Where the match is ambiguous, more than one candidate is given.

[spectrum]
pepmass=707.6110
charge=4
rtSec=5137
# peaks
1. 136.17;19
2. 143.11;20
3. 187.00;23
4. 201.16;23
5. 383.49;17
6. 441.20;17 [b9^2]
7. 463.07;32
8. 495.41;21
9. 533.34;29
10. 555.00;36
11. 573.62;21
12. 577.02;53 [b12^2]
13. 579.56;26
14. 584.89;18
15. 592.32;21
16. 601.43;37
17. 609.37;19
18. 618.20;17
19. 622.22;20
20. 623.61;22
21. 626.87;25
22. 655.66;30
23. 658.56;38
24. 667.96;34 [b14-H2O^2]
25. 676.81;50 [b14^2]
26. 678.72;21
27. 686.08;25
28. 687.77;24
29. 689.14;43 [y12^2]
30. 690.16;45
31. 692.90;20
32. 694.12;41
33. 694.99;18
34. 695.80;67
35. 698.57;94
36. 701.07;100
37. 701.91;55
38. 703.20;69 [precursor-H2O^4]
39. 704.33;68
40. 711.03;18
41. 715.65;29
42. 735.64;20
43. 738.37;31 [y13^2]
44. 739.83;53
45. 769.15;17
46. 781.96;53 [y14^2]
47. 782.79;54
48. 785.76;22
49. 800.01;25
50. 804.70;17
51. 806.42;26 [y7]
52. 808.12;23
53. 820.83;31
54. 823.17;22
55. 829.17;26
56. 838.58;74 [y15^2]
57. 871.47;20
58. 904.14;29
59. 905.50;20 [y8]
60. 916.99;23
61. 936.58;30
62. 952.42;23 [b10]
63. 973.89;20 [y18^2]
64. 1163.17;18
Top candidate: GGPIRGEDVAAELSVTLEQVAGEDKMR - 90%
Molecular formula: C118H199N35O43S; Precursor mass error: -1.2 ppm; Bond coverage: 8 of 26; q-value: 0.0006; Source protein: DnaJ domain-containing protein (KEC54_24030, A0A2N9AKA5); Taxon: Methylorubrum extorquens; Residues whose order the peaks leave open: G1-V9, A11-E12, T16-Q19, A21-R27

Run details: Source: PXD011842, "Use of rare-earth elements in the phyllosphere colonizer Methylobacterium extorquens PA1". Sample species: Methylorubrum extorquens PA1. Experimental condition: strain: PA1; material: bacterial cells; setting: in planta (Arabidopsis thaliana phyllosphere). Digestion enzyme: trypsin. Precursors were fragmented using HCD; instrument: Orbitrap Fusion. MS2 resolution: low (0.5 m/z tolerance).